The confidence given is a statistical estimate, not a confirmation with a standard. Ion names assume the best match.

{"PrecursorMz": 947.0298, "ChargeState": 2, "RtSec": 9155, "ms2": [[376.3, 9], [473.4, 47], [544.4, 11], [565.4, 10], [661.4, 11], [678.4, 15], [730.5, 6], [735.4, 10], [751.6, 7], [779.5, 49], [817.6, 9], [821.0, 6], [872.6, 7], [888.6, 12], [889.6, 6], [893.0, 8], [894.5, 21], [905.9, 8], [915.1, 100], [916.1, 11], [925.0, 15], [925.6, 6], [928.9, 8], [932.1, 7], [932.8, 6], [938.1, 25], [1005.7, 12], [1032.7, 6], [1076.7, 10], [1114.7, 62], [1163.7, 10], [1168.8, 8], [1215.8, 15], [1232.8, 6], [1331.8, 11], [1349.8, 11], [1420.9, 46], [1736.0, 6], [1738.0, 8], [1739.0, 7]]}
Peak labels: 376.3 = y1 | 473.4 = y2 | 544.4 = y3 | 730.5 = y4 | 817.6 = y5 | 888.6 = y6 | 1114.7 = y8 | 1215.8 = y9 | 565.4 = b3 | 678.4 = b4 | 779.5 = b5 | 1005.7 = b7 | 1076.7 = b8 | 1163.7 = b9 | 1349.8 = b10 | 1420.9 = b11 | 1331.8 = b10-H2O | 751.6 = a5 | 938.1 = p-H2O 2+ | 889.6 = y6 isotope
Ranked matches:
  [TMT6plex]-TFSLTPEASWAPK[TMT6plex]: 99%
Formula: C83[13C]8H139N17[15N]2O24 | Precursor mass error: +0.1 ppm | Share of listed intensity explained: 59% | Bond coverage: 9 of 12 | Source protein: CD109 antigen (Cd109, Q8R422) | Protein positions: 518-530 | Species: Mus musculus | Residues whose order the peaks leave open: T1-S3, P6-E7

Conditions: The sample was taken from Mus musculus. The sample: strain: NIH3T3; material: cell lysate; extract: biotinylated 20(S)-hydroxycholesterol probe pulldown; method: TMT10plex labelling, real-time search. enzyme=trypsin. MS2 fragmentation method: CID. Fragments were measured at unit resolution, so match them within 0.5 m/z.